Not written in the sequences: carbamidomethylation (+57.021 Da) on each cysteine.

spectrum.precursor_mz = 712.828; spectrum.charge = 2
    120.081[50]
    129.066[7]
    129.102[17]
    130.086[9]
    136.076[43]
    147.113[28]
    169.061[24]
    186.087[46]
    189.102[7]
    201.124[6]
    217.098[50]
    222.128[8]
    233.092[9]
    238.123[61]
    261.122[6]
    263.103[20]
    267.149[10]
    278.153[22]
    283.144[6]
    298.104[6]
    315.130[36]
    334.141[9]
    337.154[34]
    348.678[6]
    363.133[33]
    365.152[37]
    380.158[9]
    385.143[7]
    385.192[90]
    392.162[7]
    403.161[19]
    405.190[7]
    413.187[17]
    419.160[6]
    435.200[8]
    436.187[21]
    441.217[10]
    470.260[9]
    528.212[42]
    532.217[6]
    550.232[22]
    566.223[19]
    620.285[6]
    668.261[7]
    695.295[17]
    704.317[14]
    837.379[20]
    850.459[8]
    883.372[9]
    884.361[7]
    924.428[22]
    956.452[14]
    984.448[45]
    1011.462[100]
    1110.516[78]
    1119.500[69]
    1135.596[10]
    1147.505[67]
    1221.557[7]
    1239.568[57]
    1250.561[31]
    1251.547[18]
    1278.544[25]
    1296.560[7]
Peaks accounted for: no ion series assigned
Proposed sequence: unassigned
Measured neutral mass: 1423.641 Da

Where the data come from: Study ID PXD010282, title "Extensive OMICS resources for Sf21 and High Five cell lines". The study covers Spodoptera frugiperda and Trichoplusia ni. Sample conditions: strain: High Five; material: cells; extract: tryptic peptides, high pH reversed-phase prefractionated; method: MaxQuant Andromeda peak list, HCD FTMS. Proteins were cut into peptides with trypsin. Multiply charged fragments may be listed at their singly charged m/z, since the data were charge-deconvoluted.